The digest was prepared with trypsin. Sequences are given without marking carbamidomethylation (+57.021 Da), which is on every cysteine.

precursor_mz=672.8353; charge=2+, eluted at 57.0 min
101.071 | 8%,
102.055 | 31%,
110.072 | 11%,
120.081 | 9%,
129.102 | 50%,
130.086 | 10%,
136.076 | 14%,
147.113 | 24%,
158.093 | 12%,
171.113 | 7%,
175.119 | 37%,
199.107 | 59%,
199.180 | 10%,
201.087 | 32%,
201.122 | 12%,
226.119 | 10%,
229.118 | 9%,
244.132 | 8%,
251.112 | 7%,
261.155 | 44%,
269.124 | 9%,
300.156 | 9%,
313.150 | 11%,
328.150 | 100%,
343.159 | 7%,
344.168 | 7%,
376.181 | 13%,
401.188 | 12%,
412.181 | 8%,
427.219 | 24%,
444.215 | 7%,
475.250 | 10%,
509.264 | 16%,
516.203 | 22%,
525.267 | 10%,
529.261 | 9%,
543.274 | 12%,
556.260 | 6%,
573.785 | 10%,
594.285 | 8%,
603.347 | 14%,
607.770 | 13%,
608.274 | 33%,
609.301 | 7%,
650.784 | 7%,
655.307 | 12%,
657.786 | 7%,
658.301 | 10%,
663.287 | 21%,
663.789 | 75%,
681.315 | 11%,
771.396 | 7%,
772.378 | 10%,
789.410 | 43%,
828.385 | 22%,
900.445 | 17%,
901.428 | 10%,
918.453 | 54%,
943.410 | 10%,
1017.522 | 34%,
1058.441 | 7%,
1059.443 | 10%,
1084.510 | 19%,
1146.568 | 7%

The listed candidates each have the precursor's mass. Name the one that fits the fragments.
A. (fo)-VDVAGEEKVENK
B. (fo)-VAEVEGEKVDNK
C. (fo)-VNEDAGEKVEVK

Pick B, (fo)-VAEVEGEKVDNK.

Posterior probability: 0.90
What each peak is:
328.150 → b3
199.107 → b2
918.453 → y8
129.102 → y1-H2O
261.155 → y2
789.410 → y7
1017.522 → y9
201.087 → int. AE
102.055 → Imm-E
147.113 → y1
427.219 → b4
1084.510 → b10
900.445 → y8-H2O
509.264 → y9^2
603.347 → y5
376.181 → y3
201.122 → int. EV-CO
130.086 → y1-NH3
901.428 → y8-NH3
772.378 → y7-NH3
573.785 → y10^2
475.250 → y4
300.156 → a3
229.118 → int. EV
244.132 → y2-NH3
771.396 → y7-H2O
1146.568 → y10
171.113 → a2
609.301 → y11^2
556.260 → b5